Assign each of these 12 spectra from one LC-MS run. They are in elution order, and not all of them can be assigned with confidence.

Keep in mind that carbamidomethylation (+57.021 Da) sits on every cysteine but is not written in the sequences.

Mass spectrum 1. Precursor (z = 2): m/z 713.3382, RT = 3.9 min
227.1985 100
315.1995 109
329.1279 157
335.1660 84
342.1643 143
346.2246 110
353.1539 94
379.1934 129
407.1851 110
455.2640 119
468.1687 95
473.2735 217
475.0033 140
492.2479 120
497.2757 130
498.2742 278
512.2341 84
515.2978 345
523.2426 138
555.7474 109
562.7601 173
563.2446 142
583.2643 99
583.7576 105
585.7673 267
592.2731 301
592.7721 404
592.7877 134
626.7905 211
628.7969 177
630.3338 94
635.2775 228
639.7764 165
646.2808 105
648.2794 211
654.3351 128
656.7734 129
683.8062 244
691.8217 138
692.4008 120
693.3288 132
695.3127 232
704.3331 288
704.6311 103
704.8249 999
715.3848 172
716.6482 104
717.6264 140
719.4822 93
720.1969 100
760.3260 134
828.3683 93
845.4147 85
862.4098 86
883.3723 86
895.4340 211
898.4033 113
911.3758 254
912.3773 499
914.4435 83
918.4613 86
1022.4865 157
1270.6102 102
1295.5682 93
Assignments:
515.2978	y4
630.3338	y5 +D
845.4147	y7 +NT
592.2731	y11^2
695.3127	b7
911.3758	b9 +TD
498.2742	y4-NH3
914.4435	y8-H2O
583.2643	y11-H2O^2
583.7576	y11-NH3^2
1295.5682	y12-NH3
648.2794	y12-NH3^2
563.2446	b6-H2O
704.3331	precursor-H2O^2
704.8249	precursor-NH3^2
592.7721	y11^2 isotope
Candidates:
1. IEGGHSNTDRPSR | fair, 80%
Precursor neutral mass: 1424.662 Da

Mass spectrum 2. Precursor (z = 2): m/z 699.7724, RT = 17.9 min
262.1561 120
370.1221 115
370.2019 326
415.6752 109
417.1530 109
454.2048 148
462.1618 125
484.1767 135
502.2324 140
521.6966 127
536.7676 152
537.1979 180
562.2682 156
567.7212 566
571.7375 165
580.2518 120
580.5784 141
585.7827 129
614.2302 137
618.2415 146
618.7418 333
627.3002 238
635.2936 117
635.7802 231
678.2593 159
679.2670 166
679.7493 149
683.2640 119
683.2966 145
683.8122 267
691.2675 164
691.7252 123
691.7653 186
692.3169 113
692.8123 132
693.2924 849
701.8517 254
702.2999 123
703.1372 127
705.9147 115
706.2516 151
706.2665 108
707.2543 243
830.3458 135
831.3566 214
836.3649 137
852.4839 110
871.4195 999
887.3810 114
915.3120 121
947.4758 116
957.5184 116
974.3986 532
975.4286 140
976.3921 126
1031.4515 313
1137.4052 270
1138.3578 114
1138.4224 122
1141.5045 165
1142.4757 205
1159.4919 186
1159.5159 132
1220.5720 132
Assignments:
262.1561	y2 +SR
537.1979	y4 +CD
693.2924	y6 +GV
830.3458	y7 +H
415.6752	y7^2
887.3810	y8 +G
974.3986	y9 +S
567.7212	y10^2 +C
618.2415	y11^2 +T
706.2665	b6
1137.4052	b10
678.2593	a6
691.2675	precursor-NH3^2
462.1618	VCDS internal
691.7653	precursor-NH3^2 isotope
Candidates:
1. YTCSGHGVCDSR | firm, 99%
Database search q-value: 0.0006; Precursor neutral mass: 1397.530 Da; Peptide ends: one end was not made by the enzyme

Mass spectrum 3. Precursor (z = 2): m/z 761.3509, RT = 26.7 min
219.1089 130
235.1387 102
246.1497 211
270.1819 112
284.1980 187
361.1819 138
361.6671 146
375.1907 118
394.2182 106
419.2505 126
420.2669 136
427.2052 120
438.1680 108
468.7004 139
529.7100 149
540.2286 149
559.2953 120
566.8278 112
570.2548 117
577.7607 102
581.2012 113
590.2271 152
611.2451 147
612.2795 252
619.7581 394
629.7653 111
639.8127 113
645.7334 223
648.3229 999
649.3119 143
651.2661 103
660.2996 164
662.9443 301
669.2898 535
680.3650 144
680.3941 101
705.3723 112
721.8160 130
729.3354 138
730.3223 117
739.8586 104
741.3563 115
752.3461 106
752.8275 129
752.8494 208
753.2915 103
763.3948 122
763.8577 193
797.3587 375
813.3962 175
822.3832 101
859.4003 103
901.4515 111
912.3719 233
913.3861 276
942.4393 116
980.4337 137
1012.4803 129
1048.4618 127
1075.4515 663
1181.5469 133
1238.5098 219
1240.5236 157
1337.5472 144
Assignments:
246.1497	y2 +AR
361.1819	y3 +D
612.2795	y5 +HN
797.3587	y7 +GQ
912.3719	y8 +D
1075.4515	y9 +Y
1238.5098	y10 +Y
619.7581	y10^2
669.2898	y11^2 +V
284.1980	b3 +AIV
361.6671	y6-H2O^2
529.7100	y9-NH3^2
611.2451	y10-NH3^2
629.7653	b11-H2O^2
752.3461	precursor-H2O^2
752.8494	precursor-NH3^2
438.1680	DGQH internal
Candidates:
1. AIVYYDGQHNDAR | firm, 99%
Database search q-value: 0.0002; Precursor neutral mass: 1520.687 Da; Peptide ends: one end was not made by the enzyme

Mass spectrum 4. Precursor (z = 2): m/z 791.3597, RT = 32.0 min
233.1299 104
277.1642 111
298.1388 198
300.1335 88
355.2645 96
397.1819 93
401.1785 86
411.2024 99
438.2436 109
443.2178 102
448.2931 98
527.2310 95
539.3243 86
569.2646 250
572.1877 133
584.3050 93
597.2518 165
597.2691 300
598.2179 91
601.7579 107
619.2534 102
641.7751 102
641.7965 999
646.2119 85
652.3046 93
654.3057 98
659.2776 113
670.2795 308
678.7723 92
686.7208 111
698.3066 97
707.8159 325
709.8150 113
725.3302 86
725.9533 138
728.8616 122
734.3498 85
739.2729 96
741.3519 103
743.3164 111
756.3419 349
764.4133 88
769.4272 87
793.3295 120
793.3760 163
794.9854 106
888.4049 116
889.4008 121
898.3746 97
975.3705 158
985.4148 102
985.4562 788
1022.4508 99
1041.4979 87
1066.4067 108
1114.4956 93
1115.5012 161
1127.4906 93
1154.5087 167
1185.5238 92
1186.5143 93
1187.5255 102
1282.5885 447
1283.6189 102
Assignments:
888.4049	y7
985.4562	y8 +P
1114.4956	y9 +E
1185.5238	y10 +A
1282.5885	y11 +P
641.7965	y11^2
300.1335	b3 +APM
397.1819	b4 +P
597.2691	b6 +AE
698.3066	y12-H2O^2
298.1388	PAE internal
889.4008	y7 isotope
Candidates:
1. APMPAEPFDNTTYK | good, 90%
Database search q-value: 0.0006; Precursor neutral mass: 1580.705 Da; Peptide ends: one end was not made by the enzyme

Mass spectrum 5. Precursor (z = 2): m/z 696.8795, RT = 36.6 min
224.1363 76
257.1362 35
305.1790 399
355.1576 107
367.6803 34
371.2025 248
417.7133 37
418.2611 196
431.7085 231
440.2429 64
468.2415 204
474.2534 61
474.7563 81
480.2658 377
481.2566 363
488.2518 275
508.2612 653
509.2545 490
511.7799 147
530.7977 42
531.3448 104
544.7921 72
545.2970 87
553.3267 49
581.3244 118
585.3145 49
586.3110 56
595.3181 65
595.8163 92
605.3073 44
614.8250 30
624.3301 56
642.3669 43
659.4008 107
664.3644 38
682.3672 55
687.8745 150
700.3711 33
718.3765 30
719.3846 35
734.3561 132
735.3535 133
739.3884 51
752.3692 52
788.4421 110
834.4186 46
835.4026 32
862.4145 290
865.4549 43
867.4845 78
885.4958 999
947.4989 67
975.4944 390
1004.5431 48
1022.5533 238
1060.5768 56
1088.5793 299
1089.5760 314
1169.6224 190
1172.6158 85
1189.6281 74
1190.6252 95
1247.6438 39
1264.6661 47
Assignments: no assignments
Candidates: no confident match
Precursor neutral mass: 1391.744 Da

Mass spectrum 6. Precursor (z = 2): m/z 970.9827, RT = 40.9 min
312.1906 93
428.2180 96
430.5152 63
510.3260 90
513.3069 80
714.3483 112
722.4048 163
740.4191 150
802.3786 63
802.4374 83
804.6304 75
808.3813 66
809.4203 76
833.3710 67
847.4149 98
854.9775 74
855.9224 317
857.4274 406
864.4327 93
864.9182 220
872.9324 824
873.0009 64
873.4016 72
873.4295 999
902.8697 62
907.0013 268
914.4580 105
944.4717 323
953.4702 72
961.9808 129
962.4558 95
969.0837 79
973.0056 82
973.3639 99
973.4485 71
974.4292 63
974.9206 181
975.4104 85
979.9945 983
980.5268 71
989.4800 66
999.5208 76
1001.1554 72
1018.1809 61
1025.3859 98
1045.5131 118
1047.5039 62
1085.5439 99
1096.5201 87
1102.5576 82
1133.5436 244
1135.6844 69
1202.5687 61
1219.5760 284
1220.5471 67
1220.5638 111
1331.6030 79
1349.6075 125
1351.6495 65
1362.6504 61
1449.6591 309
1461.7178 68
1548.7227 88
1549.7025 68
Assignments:
857.4274	y7
944.4717	y8 +S
1045.5131	y9 +T
1219.5760	y11 +SS
1449.6591	y13 +TE
1548.7227	y14 +V
872.9324	y16^2 +PV
722.4048	b7
809.4203	b8 +S
1202.5687	y11-NH3
1331.6030	y12-NH3
864.4327	y16-NH3^2
961.9808	precursor-H2O^2
873.4295	y16^2 isotope
Candidates:
1. T[Dehydrated]LPVVTESSTSPYVTSYK | tentative, 40%
Precursor neutral mass: 1939.951 Da

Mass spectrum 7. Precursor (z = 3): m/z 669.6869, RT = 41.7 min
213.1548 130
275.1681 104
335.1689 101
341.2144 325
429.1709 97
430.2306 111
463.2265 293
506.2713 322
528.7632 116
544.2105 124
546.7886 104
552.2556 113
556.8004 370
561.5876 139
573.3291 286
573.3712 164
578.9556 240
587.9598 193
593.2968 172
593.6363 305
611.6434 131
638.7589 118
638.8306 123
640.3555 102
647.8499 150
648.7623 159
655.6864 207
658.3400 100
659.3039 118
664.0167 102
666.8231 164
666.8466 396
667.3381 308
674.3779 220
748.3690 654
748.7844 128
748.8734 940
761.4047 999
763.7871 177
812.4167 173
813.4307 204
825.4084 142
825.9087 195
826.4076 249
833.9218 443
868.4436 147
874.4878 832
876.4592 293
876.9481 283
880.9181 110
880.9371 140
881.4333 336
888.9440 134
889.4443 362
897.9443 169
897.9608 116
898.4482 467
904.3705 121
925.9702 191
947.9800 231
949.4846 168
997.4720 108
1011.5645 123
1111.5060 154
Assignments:
573.3291	y5
674.3779	y6 +T
761.4047	y7 +S
874.4878	y8 +L
1011.5645	y9 +H
506.2713	y9^2
556.8004	y10^2 +T
666.8466	y12^2 +GY
748.3690	y13^2 +Y
833.9218	y14^2 +K[Carbamyl]
897.9608	y15^2 +Q
213.1548	b2 +IV
341.2144	b3 +Q
667.3381	b11^2
825.4084	y14-NH3^2
888.9440	y15-H2O^2
889.4443	y15-NH3^2
658.3400	b11-H2O^2
664.0167	precursor-NH3^3
463.2265	QK[Carbamyl]Y internal
748.8734	y13^2 isotope
825.9087	y14-NH3^2 isotope
826.4076	y14-NH3^2 2nd isotope
Candidates:
1. IVQK[Carbamyl]YGYTHLSTGDLLR | good, 90%
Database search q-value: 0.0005; Precursor neutral mass: 2006.039 Da

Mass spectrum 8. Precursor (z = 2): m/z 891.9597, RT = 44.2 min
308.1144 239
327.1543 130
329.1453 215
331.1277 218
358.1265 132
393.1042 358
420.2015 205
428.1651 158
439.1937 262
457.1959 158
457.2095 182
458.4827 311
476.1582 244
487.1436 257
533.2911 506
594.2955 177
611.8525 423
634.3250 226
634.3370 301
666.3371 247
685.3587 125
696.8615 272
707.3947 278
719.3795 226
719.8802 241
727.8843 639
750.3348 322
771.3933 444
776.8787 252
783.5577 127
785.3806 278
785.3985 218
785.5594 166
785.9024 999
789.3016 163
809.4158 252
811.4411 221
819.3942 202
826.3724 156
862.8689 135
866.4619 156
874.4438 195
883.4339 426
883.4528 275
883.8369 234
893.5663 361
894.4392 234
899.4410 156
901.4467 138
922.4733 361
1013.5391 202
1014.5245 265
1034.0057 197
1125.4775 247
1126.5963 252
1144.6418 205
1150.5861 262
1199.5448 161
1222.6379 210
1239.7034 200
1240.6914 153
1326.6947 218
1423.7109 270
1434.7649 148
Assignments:
420.2015	y4
533.2911	y5 +L
634.3370	y6 +T
771.3933	y7 +H
1013.5391	y9 +EL
1126.5963	y10 +L
1239.7034	y11 +L
1326.6947	y12 +S
727.8843	y13^2 +Q
785.3985	y14^2 +N[Deamidated]
329.1453	b3 +NVN[Deamidated]
457.2095	b4 +Q
899.4410	b8
1434.7649	b13
866.4619	y8-H2O
1222.6379	y11-NH3
719.3795	y13-NH3^2
776.8787	y14-NH3^2
439.1937	b4-H2O
883.4528	precursor-NH3^2
719.8802	y13-NH3^2 isotope
Candidates:
1. NVN[Deamidated]QSLLELHTLASDK | good, 95%
Precursor neutral mass: 1781.905 Da

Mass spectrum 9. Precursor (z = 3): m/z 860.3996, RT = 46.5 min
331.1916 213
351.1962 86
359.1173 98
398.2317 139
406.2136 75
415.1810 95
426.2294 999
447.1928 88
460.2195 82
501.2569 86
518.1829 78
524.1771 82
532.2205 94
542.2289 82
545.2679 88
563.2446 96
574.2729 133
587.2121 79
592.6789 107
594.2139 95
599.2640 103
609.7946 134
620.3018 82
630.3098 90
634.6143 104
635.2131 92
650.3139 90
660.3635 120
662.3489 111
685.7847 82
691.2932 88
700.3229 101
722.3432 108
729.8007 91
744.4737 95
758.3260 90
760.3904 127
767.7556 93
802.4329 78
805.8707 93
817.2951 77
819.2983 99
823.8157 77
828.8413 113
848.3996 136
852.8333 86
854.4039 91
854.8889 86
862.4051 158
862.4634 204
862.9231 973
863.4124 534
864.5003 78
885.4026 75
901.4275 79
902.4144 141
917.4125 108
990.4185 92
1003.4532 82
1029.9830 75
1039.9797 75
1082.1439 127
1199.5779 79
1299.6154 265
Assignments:
331.1916	y3 +PSK
760.3904	y7
574.2729	y10^2 +CLN
460.2195	b4
1003.4532	b8
901.4275	y17-H2O^2
854.4039	precursor-H2O^3
Candidates:
1. TVCVEK[Carbamyl]NETLGGTCLNVGCIPSK | speculative, 35%
Precursor neutral mass: 2578.177 Da

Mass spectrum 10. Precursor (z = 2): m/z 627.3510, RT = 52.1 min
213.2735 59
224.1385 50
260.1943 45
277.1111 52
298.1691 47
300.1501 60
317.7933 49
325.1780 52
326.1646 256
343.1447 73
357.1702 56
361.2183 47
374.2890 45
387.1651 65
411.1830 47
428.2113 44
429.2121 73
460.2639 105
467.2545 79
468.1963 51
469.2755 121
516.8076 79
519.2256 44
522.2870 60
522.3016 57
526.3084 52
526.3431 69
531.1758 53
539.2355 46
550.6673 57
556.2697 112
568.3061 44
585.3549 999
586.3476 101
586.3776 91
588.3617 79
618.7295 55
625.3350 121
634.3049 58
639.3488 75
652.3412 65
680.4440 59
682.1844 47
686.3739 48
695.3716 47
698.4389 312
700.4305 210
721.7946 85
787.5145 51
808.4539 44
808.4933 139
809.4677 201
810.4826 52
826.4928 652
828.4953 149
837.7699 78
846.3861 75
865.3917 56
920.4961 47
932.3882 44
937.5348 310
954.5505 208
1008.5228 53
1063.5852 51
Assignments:
260.1943	y2 +LK
585.3549	y5 +PDI
698.4389	y6 +L
826.4928	y7 +Q
954.5505	y8 +Q
300.1501	b3 +ADL
428.2113	b4 +Q
556.2697	b5 +Q
808.4933	y7-H2O
809.4677	y7-NH3
937.5348	y8-NH3
411.1830	b4-NH3
539.2355	b5-NH3
357.1702	DLQ internal
467.2545	QQLP internal
Candidates:
1. ADLQQLPDILK | firm, 99%
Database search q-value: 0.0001; Precursor neutral mass: 1252.687 Da; Peptide ends: one end was not made by the enzyme

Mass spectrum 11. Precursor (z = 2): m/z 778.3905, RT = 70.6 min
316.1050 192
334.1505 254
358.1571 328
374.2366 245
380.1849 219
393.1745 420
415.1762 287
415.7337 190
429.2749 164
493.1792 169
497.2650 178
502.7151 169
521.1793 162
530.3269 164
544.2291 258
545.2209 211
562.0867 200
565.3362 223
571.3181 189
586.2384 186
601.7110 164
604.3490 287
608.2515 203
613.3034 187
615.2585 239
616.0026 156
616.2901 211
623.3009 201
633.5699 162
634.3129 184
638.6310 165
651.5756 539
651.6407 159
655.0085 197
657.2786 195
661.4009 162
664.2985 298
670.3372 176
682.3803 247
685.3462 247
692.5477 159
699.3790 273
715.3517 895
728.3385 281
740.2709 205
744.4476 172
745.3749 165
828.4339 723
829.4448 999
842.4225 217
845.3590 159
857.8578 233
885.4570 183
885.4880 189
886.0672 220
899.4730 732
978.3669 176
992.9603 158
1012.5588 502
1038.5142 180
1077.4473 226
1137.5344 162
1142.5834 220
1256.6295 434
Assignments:
616.2901	y6
715.3517	y7 +V
828.4339	y8 +L
899.4730	y9 +A
1012.5588	y10 +L
571.3181	y11^2 +E
1256.6295	y12 +D
415.1762	b4
544.2291	b5 +E
728.3385	b7 +LA
358.1571	DEL internal
Candidates:
1. DLADELALVDVAS[Dehydrated]DK | speculative, 30%
2. DLADELALVDVASD[Dehydrated]K | speculative, 30%
3. DLADELALVD[Dehydrated]VASDK | speculative, 25%
Precursor neutral mass: 1554.766 Da

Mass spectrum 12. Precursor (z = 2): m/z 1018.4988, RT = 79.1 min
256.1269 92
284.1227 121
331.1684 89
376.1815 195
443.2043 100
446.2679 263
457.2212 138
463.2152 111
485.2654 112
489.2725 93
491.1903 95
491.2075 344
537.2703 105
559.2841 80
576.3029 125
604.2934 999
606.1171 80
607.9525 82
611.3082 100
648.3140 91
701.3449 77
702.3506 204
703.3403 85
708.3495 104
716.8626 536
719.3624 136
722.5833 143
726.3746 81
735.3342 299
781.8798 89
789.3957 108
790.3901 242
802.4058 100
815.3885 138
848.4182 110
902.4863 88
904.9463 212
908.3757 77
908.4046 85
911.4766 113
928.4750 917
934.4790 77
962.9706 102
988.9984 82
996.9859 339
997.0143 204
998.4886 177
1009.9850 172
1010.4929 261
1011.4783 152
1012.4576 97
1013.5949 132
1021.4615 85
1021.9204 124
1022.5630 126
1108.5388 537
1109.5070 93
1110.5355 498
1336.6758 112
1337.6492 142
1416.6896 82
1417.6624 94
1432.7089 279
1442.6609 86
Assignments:
489.2725	y4
735.3342	y6 +MD
848.4182	y7 +L
1011.4783	y8 +Y
1108.5388	y9 +P
611.3082	y10^2 +L
716.8626	y12^2 +PN
790.3901	y13^2 +F
457.2212	b4
604.2934	b5 +F
701.3449	b6 +P
815.3885	b7 +N
928.4750	b8 +L
1432.7089	b12
708.3495	y12-NH3^2
781.8798	y13-NH3^2
1009.9850	precursor-NH3^2
376.1815	LDF internal
491.2075	DLDF internal
1010.4929	precursor-NH3^2 isotope
Candidates:
1. LDLDFPNLPYLMDGK[Carbamyl]NK | tentative, 50%
2. LDLDFPNLPYLMDGKNK[Carbamyl] | tentative, 40%
Precursor neutral mass: 2034.983 Da

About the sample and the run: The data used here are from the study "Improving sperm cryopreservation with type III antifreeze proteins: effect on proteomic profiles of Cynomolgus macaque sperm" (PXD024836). The study asks how antifreeze protein III (AFP III) protects cynomolgus macaque sperm during cryopreservation. Sperm proteomes of three groups were compared: fresh sperm, sperm frozen-thawed without AFP III, and sperm frozen-thawed with 0.1 µg/ml AFP III. Recorded for this sample: organism: Macaca fascicularis; material: sperm. Protein digestion was performed with trypsin. Which instrument? timsTOF Pro.